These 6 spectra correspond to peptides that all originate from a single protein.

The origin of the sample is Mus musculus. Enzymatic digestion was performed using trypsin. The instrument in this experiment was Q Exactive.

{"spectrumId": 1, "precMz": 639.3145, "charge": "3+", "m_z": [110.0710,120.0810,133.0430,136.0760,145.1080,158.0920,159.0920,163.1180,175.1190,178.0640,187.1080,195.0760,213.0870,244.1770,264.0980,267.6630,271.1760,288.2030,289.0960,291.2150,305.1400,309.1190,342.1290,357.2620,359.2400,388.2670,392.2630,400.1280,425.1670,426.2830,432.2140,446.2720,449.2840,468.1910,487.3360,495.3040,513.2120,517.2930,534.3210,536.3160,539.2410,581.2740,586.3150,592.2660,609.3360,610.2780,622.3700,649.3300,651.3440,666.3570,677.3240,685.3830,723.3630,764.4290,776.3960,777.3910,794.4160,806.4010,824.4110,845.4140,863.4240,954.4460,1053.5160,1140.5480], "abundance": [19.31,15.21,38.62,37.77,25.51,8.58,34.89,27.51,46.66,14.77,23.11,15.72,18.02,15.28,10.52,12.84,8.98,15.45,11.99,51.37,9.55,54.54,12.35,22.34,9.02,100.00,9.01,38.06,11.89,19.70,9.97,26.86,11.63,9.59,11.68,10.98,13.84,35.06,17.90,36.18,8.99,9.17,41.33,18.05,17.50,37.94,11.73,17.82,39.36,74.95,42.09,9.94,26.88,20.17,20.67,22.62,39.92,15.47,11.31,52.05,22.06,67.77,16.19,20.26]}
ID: [+144.1021]-VLC[+57.0215]C[+57.0215]VSVC[+57.0215]QGYSALR
Confidence in the match: firm
Other possibilities: -
Labelled peaks:
666.3570 → y6
954.4460 → y8
845.4140 → b6-H2O
175.1190 → y1
677.3240 → b4
794.4160 → y7
133.0430 → Imm-C(cam)
136.0760 → Imm-Y
517.2930 → b3
446.2720 → y4
145.1080 → intact tag
187.1080 → int VS
777.3910 → y7-NH3
357.2620 → b2
863.4240 → b6
776.3960 → b5
1140.5480 → y10
649.3300 → y6-NH3
609.3360 → y5
1053.5160 → y9
288.2030 → y2
244.1770 → b1
289.0960 → int C[+57.0215]Q
359.2400 → y3
271.1760 → y2-NH3
158.0920 → y1-NH3

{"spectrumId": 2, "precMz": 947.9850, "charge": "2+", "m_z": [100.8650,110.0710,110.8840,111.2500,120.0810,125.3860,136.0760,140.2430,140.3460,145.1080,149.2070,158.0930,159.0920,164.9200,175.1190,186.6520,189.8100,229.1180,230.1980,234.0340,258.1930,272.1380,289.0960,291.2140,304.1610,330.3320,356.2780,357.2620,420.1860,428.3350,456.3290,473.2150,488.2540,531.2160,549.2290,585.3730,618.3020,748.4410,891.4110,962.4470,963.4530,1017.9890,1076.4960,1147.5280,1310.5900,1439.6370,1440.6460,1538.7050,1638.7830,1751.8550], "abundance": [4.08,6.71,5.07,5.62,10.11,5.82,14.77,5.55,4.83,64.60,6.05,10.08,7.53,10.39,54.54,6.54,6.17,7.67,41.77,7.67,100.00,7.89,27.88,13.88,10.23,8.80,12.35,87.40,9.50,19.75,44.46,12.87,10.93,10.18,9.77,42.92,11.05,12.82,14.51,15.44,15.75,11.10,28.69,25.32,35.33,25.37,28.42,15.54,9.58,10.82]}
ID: [+144.1021]-LVVEYANAIC[+57.0215]QWER
Confidence in the match: firm
Other possibilities: -
Labelled peaks:
258.1930 → b1
357.2620 → b2
145.1080 → intact tag
175.1190 → y1
456.3290 → b3
585.3730 → b4
230.1980 → a1
1310.5900 → y10
1076.4960 → y8
1440.6460 → y11 isotope
289.0960 → int C[+57.0215]Q
1439.6370 → y11
1147.5280 → y9
428.3350 → a3
963.4530 → y7 isotope
1538.7050 → y12
962.4470 → y7
136.0760 → Imm-Y
891.4110 → y6
473.2150 → y3-NH3
748.4410 → b5
618.3020 → y4
304.1610 → y2
158.0930 → y1-NH3
420.1860 → int YANA
229.1180 → int VE
159.0920 → Imm-W

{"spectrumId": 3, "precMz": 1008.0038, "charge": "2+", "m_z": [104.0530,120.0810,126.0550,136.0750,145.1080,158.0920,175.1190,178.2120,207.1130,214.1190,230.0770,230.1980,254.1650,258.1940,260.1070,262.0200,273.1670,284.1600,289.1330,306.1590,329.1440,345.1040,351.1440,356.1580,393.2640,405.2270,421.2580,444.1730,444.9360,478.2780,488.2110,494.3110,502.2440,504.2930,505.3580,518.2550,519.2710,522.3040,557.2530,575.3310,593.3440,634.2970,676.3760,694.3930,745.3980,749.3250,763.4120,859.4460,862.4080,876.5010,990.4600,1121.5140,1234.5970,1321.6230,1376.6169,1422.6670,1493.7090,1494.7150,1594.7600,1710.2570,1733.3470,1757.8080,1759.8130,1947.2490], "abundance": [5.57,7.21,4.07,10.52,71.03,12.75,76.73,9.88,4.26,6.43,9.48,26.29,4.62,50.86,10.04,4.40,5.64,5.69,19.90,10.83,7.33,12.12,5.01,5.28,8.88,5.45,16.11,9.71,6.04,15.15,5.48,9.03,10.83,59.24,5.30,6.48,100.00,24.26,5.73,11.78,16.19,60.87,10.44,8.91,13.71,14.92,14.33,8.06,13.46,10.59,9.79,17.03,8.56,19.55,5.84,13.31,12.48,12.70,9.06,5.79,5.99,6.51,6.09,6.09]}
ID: [+144.1021]-LYTATSLMQIDDNVMR
Confidence in the match: firm
Other possibilities: -
Labelled peaks:
519.2710 → y4
175.1190 → y1
145.1080 → intact tag
634.2970 → y5
504.2930 → b3-H2O
258.1940 → b1
230.1980 → a1
522.3040 → b3
289.1330 → y2-NH3
1321.6230 → y11
1121.5140 → y9
593.3440 → b4
421.2580 → b2
749.3250 → y6
763.4120 → b6-H2O
862.4080 → y7
1422.6670 → y12
158.0920 → y1-NH3
1494.7150 → y13 isotope
1493.7090 → y13
345.1040 → int DDN
575.3310 → b4-H2O
502.2440 → y4-NH3
306.1590 → y2
876.5010 → b7-H2O
136.0750 → Imm-Y
676.3760 → b5-H2O
260.1070 → int MQ
990.4600 → y8
444.1730 → int DDNV
230.0770 → int DN
1594.7600 → y14
494.3110 → a3
694.3930 → b5
393.2640 → a2
1234.5970 → y10
329.1440 → int DNV
1757.8080 → y15
214.1190 → int NV
104.0530 → Imm-M
405.2270 → y3

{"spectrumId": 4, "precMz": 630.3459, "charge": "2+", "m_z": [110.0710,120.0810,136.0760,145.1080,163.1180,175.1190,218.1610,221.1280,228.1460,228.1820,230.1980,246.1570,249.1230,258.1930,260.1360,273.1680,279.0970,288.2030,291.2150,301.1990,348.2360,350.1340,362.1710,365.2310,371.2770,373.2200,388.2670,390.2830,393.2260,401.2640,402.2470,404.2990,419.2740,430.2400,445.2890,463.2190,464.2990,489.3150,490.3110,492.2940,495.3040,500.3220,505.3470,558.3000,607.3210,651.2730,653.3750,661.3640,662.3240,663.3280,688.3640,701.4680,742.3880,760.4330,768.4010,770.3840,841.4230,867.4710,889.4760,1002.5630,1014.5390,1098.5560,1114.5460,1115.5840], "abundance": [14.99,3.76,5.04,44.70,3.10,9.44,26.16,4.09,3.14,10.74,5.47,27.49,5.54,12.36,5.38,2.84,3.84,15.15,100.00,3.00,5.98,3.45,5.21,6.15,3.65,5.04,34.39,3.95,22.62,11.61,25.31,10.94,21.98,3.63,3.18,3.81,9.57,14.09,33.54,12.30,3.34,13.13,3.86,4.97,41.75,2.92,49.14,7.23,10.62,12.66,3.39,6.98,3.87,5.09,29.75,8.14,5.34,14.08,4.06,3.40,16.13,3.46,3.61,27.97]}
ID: [+144.1021]-TFVDYAQK[+144.1021]
Confidence in the match: firm
Other possibilities: -
Labelled peaks:
291.2150 → y1
653.3750 → y4
145.1080 → intact tag
607.3210 → b4
490.3110 → y3
768.4010 → y5
246.1570 → b1
218.1610 → a1
402.2470 → y2-NH3
393.2260 → b2
419.2740 → y2
1014.5390 → y7
867.4710 → y6
492.2940 → b3
401.2640 → y2-H2O
464.2990 → a3
770.3840 → b5
365.2310 → a2
841.4230 → b6
362.1710 → int FVD
136.0760 → Imm-Y
742.3880 → a5
279.0970 → int DY
120.0810 → Imm-F
350.1340 → int DYA

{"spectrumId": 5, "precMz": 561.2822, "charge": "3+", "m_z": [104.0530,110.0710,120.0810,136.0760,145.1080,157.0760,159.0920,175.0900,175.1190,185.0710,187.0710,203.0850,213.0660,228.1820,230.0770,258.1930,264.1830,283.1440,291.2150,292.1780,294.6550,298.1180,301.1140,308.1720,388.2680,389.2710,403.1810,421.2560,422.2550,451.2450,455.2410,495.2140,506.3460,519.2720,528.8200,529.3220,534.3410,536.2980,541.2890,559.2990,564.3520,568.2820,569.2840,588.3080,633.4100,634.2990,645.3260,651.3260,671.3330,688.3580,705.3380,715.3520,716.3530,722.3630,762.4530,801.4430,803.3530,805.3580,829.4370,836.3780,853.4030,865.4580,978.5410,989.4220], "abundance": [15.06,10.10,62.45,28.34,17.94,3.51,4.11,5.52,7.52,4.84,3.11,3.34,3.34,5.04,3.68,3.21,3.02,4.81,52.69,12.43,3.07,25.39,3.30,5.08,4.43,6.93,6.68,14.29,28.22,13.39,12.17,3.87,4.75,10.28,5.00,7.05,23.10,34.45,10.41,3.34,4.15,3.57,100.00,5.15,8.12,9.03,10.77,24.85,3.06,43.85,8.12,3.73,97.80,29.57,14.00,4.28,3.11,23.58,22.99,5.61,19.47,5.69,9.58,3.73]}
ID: [+144.1021]-FYNFLMADNMK[+144.1021]
Confidence in the match: firm
Other possibilities: -
Labelled peaks:
569.2840 → b3
716.3530 → b4
120.0810 → Imm-F
291.2150 → y1
688.3580 → a4
536.2980 → y3
722.3630 → y5
136.0760 → Imm-Y
422.2550 → y2
651.3260 → y4
829.4370 → b5
853.4030 → y6
145.1080 → intact tag
104.0530 → Imm-M
292.1780 → b1
455.2410 → b2
541.2890 → a3
519.2720 → y3-NH3
634.2990 → y4-NH3
705.3380 → y5-NH3
836.3780 → y6-NH3
175.0900 → int MA-CO
801.4430 → a5
230.0770 → int DN
203.0850 → int MA
301.1140 → int ADN
187.0710 → int AD
264.1830 → a1

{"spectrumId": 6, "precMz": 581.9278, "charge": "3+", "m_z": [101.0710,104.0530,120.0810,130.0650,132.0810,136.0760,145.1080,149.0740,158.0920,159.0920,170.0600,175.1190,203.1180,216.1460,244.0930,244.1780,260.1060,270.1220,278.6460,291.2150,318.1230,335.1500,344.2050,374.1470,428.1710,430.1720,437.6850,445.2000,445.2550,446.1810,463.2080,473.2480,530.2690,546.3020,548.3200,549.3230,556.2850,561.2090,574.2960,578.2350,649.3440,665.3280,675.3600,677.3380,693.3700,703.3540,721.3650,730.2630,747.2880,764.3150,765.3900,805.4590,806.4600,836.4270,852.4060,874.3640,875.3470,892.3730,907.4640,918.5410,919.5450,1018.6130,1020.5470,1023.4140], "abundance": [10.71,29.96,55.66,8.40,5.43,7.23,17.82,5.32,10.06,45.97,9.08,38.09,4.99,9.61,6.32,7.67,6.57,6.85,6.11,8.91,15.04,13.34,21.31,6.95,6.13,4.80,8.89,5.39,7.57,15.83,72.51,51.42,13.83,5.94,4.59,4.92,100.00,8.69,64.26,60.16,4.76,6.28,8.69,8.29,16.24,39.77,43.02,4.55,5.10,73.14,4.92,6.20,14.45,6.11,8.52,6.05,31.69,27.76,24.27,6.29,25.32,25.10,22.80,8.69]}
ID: [+144.1021]-AQETFMQWDQC[+57.0215]R
Confidence in the match: firm
Other possibilities: -
Labelled peaks:
556.2850 → b4-H2O
764.3150 → y5
463.2080 → y3
574.2960 → b4
578.2350 → y4
120.0810 → Imm-F
473.2480 → b3
159.0920 → Imm-W
721.3650 → b5
703.3540 → b5-H2O
175.1190 → y1
875.3470 → y6-NH3
104.0530 → Imm-M
892.3730 → y6
344.2050 → b2
145.1080 → intact tag
693.3700 → a5
446.1810 → y3-NH3
318.1230 → y2-NH3
335.1500 → y2
101.0710 → Imm-Q
158.0920 → y1-NH3
216.1460 → b1
437.6850 → y6-H2O++
561.2090 → y4-NH3
1023.4140 → y7
852.4060 → b6
445.2550 → a3
374.1470 → y5-NH3++
260.1060 → int MQ
244.0930 → int DQ
874.3640 → y6-H2O
546.3020 → a4
445.2000 → y3-H2O
747.2880 → y5-NH3
430.1720 → int QWD

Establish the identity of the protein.
Monoacylglycerol lipase ABHD2 (Abhd2, Q9QXM0).

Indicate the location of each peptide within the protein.
TFVDYAQK (145-152), VLCCVSVCQGYSALR (227-241), AQETFMQWDQCR (242-253), FYNFLMADNMK (255-265), LYTATSLMQIDDNVMR (294-309), LVVEYANAICQWER (396-409).

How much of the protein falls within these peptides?
76/425 residues (18%).